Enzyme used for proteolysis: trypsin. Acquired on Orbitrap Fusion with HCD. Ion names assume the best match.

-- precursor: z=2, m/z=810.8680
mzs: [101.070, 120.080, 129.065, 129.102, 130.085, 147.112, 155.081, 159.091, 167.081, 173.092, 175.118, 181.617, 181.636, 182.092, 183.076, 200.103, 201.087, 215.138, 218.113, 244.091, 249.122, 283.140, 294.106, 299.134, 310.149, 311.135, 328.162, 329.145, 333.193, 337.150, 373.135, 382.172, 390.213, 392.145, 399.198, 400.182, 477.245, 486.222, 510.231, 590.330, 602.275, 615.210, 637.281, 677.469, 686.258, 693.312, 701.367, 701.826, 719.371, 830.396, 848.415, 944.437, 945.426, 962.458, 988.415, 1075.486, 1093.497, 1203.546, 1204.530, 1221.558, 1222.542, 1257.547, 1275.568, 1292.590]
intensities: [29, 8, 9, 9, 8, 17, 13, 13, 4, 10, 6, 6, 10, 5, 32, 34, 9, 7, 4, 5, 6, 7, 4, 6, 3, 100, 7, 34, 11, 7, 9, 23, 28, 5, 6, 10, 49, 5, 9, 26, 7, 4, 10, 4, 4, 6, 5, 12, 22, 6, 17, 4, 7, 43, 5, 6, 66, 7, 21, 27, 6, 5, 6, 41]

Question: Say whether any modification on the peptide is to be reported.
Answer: None to report.

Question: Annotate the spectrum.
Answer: 101.070 = immonium Q | 129.102 = y1-H2O | 130.085 = y1-NH3 | 147.112 = y1 | 159.091 = immonium W | 173.092 = a2 | 183.076 = b2-H2O | 200.103 = int AQ | 201.087 = b2 | 244.091 = int NE | 311.135 = b3-H2O | 328.162 = int QAQ | 329.145 = b3 | 333.193 = y2 | 373.135 = int NEE | 382.172 = b4-H2O | 390.213 = y3 | 399.198 = int AQAQ | 400.182 = b4 | 477.245 = y4 | 486.222 = int NEEL | 510.231 = b5-H2O | 590.330 = y5 | 602.275 = y10-H2O(2+) | 701.367 = y6-H2O | 701.826 = y12-H2O(2+) | 719.371 = y6 | 830.396 = y7-H2O | 848.415 = y7 | 945.426 = y8-NH3 | 962.458 = y8 | 1075.486 = y9-H2O | 1093.497 = y9 | 1203.546 = y10-H2O | 1204.530 = y10-NH3 | 1221.558 = y10 | 1275.568 = y11-NH3 | 1292.590 = y11

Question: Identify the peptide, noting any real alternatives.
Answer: EAQAQMNEELSGWK (confidence 0.99)

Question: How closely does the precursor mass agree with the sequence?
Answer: m/z (calc) = 810.8698; error = -2.2 ppm.

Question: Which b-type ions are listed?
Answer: b2, b3 and b4.